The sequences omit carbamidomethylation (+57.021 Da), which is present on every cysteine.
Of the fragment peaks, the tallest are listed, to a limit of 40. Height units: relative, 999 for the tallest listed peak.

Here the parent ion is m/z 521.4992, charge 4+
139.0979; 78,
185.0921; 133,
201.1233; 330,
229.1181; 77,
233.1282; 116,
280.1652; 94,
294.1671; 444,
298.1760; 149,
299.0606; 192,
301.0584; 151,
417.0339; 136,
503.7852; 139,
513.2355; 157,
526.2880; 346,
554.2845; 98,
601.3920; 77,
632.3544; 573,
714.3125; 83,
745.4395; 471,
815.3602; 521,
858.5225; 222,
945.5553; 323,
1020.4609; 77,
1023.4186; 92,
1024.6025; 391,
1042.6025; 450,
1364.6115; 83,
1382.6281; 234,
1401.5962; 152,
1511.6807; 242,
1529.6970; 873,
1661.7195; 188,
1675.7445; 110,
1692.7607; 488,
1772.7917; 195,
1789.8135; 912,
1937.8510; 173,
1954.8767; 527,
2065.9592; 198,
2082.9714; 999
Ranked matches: no confident match

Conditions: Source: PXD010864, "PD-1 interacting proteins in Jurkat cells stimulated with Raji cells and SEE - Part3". The sample was obtained from Homo sapiens. Affinity purification-mass spectrometry of Twin-Strep-tagged PD-1 expressed in Jurkat T cells to define the PD-1 interactome after contact with Raji B cells, with or without PD-L1 and the superantigen SEE. Cells were lysed before or 2 and 5 min after contact, with untagged PD-1 Jurkat cells as specificity controls, in three biological replicates. The runs here are peak lists from data-dependent runs used for spectral library building. The sample: strain: Jurkat T cells with Raji B cells; material: cell lysate; extract: Strep-Tactin affinity purification of PD-1 complexes. Enzyme: trypsin. Acquired on Orbitrap Fusion Lumos. Multiply charged fragments may be listed at their singly charged m/z, since the data were charge-deconvoluted.